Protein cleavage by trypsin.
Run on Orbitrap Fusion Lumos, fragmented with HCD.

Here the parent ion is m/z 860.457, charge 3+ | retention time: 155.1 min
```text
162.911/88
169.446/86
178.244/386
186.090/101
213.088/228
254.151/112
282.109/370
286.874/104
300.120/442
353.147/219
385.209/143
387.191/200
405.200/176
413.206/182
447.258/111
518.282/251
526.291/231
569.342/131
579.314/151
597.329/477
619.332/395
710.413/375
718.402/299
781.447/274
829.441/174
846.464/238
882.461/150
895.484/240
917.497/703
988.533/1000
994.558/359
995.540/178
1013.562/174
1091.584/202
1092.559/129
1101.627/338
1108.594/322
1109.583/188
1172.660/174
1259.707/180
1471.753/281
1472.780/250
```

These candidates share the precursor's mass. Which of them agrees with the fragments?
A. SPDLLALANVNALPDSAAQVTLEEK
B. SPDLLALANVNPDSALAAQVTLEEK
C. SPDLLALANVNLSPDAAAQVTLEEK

B, which is SPDLLALANVNPDSALAAQVTLEEK. For the b and y ions, the match counts are 17 for A, 20 for B and 17 for C.

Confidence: 99%
Assignments:
ion	m/z
y9	988.533
y8	917.497
b6	597.329
b3	300.120
y5	619.332
b7	710.413
b3-H2O	282.109
b10	994.558
y10	1101.627
b11	1108.594
y6	718.402
y14	1471.753
b8	781.447
y4	518.282
b9	895.484
y7	846.464
b5	526.291
int(PD)	213.088
b11-NH3	1091.584
y3-H2O	387.191
b4	413.206
y12	1259.707
y3	405.200
y7-NH3	829.441
y11	1172.660
b6-H2O	579.314
a4	385.209
int(AN)	186.090